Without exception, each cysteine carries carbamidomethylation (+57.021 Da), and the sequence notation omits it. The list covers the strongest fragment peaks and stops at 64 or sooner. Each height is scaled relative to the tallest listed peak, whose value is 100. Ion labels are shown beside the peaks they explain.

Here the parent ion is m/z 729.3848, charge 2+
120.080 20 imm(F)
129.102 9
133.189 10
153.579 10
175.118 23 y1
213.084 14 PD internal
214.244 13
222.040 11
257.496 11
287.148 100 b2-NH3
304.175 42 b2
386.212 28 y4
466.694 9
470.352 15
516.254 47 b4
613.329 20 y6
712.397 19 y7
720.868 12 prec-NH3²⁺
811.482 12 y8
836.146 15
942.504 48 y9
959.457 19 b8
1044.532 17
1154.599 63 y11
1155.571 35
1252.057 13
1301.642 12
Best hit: FRPDMVVNLPGGR
Probability: 0.99
Precursor mass error: -4.0 ppm | Explained intensity: 72% | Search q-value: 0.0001 | Organism: Nitrospira moscoviensis | Measured neutral mass: 1456.755 Da

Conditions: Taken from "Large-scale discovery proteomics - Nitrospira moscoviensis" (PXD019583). Biological source: Nitrospira moscoviensis. Sample conditions: run type: fraction series; strain: M-1; genome: NZ_CP011801.1; material: cells; medium: NOB mineral salts medium with nitrite; setting: membrane bioreactor, steady state; extract: soluble protein fraction, high pH reversed-phase fractionated; fraction: high pH fraction 7. Digest: trypsin. These spectra were measured on Q Exactive.